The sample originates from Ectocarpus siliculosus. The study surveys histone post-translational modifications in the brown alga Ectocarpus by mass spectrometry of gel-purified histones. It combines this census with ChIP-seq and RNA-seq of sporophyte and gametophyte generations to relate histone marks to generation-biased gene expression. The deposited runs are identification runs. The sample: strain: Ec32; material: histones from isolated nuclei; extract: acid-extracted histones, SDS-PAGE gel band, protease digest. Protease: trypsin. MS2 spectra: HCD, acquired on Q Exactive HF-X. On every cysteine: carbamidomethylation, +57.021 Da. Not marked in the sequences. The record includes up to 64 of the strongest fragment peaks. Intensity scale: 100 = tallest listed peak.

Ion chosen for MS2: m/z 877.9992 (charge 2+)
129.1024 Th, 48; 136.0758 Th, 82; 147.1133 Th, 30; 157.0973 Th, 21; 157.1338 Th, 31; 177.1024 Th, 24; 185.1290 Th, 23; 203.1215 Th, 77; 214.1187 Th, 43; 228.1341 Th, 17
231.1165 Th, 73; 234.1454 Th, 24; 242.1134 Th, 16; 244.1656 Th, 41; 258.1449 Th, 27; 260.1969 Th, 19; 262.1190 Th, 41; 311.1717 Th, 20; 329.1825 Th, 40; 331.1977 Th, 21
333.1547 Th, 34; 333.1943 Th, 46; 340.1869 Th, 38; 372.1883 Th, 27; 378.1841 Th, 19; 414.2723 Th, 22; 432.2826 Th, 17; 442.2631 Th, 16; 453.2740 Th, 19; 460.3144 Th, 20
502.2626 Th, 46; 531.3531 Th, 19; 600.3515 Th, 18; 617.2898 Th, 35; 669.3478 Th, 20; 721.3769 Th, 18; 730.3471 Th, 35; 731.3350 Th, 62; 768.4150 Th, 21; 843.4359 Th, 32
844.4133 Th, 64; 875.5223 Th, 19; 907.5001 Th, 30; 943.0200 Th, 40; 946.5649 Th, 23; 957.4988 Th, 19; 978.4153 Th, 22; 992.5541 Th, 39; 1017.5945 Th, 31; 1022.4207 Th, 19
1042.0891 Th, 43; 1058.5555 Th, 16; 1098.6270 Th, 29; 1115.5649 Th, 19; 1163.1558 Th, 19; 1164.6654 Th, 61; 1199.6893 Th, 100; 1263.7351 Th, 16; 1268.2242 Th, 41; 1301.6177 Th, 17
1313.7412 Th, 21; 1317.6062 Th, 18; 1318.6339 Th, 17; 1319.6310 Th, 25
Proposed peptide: AISGLNPEETLVVVVSK - 99%
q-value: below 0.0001
Protein's organism: Ectocarpus siliculosus
Order not fixed by the main ion series: A1-I2, S3-G4, P7-V12
Fragment matches:
129.1024 Th, 48 y1-H2O; 136.0758 Th, 82 n/a; 147.1133 Th, 30 y1; 157.0973 Th, 21 n/a; 157.1338 Th, 31 a2; 177.1024 Th, 24 n/a; 185.1290 Th, 23 b2; 203.1215 Th, 77 n/a; 214.1187 Th, 43 n/a; 228.1341 Th, 17 n/a
231.1165 Th, 73 n/a; 234.1454 Th, 24 y2; 242.1134 Th, 16 n/a; 244.1656 Th, 41 a3; 258.1449 Th, 27 int ISG; 260.1969 Th, 19 n/a; 262.1190 Th, 41 n/a; 311.1717 Th, 20 b4-H2O; 329.1825 Th, 40 b4; 331.1977 Th, 21 n/a
333.1547 Th, 34 n/a; 333.1943 Th, 46 n/a; 340.1869 Th, 38 n/a; 372.1883 Th, 27 int SGLN; 378.1841 Th, 19 n/a; 414.2723 Th, 22 y4-H2O; 432.2826 Th, 17 y4; 442.2631 Th, 16 b5; 453.2740 Th, 19 n/a; 460.3144 Th, 20 n/a
502.2626 Th, 46 n/a; 531.3531 Th, 19 y5; 600.3515 Th, 18 y11^2; 617.2898 Th, 35 n/a; 669.3478 Th, 20 int PEETLV; 721.3769 Th, 18 n/a; 730.3471 Th, 35 n/a; 731.3350 Th, 62 n/a; 768.4150 Th, 21 n/a; 843.4359 Th, 32 n/a
844.4133 Th, 64 n/a; 875.5223 Th, 19 n/a; 907.5001 Th, 30 n/a; 943.0200 Th, 40 n/a; 946.5649 Th, 23 n/a; 957.4988 Th, 19 n/a; 978.4153 Th, 22 n/a; 992.5541 Th, 39 n/a; 1017.5945 Th, 31 n/a; 1022.4207 Th, 19 n/a
1042.0891 Th, 43 n/a; 1058.5555 Th, 16 n/a; 1098.6270 Th, 29 n/a; 1115.5649 Th, 19 n/a; 1163.1558 Th, 19 n/a; 1164.6654 Th, 61 n/a; 1199.6893 Th, 100 y11; 1263.7351 Th, 16 n/a; 1268.2242 Th, 41 n/a; 1301.6177 Th, 17 n/a
1313.7412 Th, 21 y12; 1317.6062 Th, 18 n/a; 1318.6339 Th, 17 n/a; 1319.6310 Th, 25 n/a